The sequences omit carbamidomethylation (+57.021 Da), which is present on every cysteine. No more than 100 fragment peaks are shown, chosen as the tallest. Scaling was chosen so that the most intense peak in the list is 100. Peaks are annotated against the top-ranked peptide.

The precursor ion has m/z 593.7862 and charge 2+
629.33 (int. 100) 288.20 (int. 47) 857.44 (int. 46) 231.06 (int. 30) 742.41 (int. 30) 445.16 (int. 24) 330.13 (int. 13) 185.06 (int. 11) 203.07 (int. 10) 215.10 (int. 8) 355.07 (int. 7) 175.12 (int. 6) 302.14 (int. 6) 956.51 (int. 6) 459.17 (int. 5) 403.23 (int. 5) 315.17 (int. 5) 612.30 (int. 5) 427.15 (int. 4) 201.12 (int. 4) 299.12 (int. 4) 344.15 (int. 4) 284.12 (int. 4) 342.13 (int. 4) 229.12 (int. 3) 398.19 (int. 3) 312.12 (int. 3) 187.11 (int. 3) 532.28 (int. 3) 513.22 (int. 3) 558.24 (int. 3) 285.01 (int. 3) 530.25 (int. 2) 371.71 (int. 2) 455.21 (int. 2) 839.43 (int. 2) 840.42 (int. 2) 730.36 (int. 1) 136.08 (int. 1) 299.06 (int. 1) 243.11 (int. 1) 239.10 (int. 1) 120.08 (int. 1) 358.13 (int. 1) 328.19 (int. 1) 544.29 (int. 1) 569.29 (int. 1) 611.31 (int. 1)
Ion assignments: 629.33 -> y_5; 288.20 -> y_2; 857.44 -> y_7; 231.06 -> b_2; 742.41 -> y_6; 445.16 -> b_4; 330.13 -> b_3; 203.07 -> a_2; 215.10 -> DV internal; 175.12 -> y_1; 302.14 -> a_3; 956.51 -> y_8; 403.23 -> y_3; 315.17 -> y_5++; 612.30 -> y_5-NH3; 427.15 -> b_4-H2O; 201.12 -> DL-CO internal; 342.13 -> PED internal; 229.12 -> DL internal; 312.12 -> b_3-H2O; 187.11 -> DV-CO internal; 532.28 -> y_4; 558.24 -> b_5; 530.25 -> a_5; 371.71 -> y_6++; 455.21 -> DLPE internal; 839.43 -> y_7-H2O; 328.19 -> VDL internal; 611.31 -> y_5-H2O
Peptide matches: {"DDVDLPEDLR": 0.99}
Molecular formula: C49H79N13O21
Bonds covered: 8 of 9
Precursor neutral mass: 1185.558 Da
Order not fixed by the main ion series: none

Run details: The sample under study is from Homo sapiens. For these spectra the fragmentation method was HCD.